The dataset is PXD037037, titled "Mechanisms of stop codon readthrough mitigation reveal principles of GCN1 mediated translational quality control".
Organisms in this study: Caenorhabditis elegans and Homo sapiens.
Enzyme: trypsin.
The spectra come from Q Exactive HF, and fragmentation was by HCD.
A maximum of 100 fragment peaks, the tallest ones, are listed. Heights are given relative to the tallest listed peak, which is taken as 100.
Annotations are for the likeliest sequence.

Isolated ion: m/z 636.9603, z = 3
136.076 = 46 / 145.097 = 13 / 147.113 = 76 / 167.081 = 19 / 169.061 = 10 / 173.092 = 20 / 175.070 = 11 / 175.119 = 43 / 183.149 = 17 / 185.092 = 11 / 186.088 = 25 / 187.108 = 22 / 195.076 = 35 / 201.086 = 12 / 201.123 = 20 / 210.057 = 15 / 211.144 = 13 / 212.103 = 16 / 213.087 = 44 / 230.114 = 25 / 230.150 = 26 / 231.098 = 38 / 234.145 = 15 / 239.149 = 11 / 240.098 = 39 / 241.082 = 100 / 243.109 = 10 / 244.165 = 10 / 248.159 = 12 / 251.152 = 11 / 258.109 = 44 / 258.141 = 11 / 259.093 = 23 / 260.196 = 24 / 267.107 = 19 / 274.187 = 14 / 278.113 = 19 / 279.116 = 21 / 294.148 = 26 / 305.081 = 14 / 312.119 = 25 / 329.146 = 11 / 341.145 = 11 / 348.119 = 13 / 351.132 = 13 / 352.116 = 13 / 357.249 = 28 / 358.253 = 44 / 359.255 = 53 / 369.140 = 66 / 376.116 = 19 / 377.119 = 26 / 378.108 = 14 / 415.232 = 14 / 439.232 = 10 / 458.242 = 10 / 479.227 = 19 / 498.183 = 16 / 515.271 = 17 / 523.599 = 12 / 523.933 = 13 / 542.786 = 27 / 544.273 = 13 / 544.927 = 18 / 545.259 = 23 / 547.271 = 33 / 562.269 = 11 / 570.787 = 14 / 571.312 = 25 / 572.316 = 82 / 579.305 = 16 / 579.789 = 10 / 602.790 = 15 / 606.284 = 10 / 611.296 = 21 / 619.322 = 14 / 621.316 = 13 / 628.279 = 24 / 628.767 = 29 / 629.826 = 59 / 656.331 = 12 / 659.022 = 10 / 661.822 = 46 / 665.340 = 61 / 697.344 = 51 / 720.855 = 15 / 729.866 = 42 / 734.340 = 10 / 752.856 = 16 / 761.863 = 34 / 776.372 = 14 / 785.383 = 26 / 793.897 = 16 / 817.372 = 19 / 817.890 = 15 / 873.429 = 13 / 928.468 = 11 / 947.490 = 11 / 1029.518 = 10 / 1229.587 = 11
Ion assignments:
147.113: y1 +K
294.148: y2 +M[Oxidation]
479.227: y4 +GQ
439.232: y7(2+) +RIE
547.271: y9(2+) +TD
611.296: y10(2+) +Q
661.822: y11(2+) +T
697.344: y12(2+) +A
761.863: y13(2+) +E
259.093: b2 +EE
230.150: y2-CH4SO
415.232: y4-CH4SO
544.273: y5-CH4SO
515.271: y9-CH4SO(2+)
602.790: y10-NH3(2+)
629.826: y11-CH4SO(2+)
665.340: y12-CH4SO(2+)
729.866: y13-CH4SO(2+)
752.856: y13-H2O(2+)
817.372: y14-NH3(2+)
241.082: b2-H2O
369.140: b3-H2O
498.183: b4-H2O
231.098: a2
329.146: int. QEA
Assignment: EEQEATQTDRIEGQM[Oxidation]K
Conf.: very high
Precursor error: +3.1 ppm
Matched intensity: 37%
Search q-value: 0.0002
Observed mass: 1907.859 Da